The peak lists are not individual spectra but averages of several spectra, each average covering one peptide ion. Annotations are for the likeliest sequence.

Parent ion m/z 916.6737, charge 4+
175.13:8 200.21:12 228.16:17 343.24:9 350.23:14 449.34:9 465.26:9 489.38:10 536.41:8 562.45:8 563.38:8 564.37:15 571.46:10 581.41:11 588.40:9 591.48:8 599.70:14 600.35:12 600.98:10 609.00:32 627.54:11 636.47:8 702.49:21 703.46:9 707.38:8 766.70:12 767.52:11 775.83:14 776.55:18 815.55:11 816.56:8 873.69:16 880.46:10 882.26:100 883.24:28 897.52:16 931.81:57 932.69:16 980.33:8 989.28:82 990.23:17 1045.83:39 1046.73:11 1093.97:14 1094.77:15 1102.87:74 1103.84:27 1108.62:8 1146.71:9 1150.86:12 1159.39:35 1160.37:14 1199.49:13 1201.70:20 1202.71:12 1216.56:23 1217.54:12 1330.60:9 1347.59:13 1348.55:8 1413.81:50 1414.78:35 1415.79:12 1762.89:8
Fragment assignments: 175.13 -> y1 | 489.38 -> y4 | 588.40 -> y5 | 702.49 -> y6 | 815.55 -> y7 | 1201.70 -> y12 | 1413.81 -> y14 | 707.38 -> y14++ | 1762.89 -> y17 | 882.26 -> y17++ | 931.81 -> y18++ | 989.28 -> y19++ | 1045.83 -> y20++ | 1102.87 -> y21++ | 1159.39 -> y22++ | 581.41 -> b5 | 897.52 -> b8 | 449.34 -> b8++ | 1216.56 -> b11 | 609.00 -> b11++ | 1347.59 -> b12 | 350.23 -> b3-NH3 | 465.26 -> b4-NH3 | 563.38 -> b5-H2O | 880.46 -> b8-NH3 | 1199.49 -> b11-NH3 | 1330.60 -> b12-NH3 | 571.46 -> y5-NH3 or b10-H2O++ | 703.46 -> y6 iso1 | 1202.71 -> y12 iso1 | 1217.54 -> b11 iso1 | 1348.55 -> b12 iso1 | 1414.78 -> y14 iso1
Proposed peptide: QTHDVSDNFDGMLNIDVPDHPDGGSNALNVNSLR
Probability: 99%
Chemical formula: C152H235N47O57S
Calculated mass: 3662.6656 Da
Intensity explained: 66%
Bonds covered: 16 of 33

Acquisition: The sample derives from Zea mays. How were the ions fragmented? By HCD. Low-resolution MS/MS; allow 0.5 m/z on fragment masses.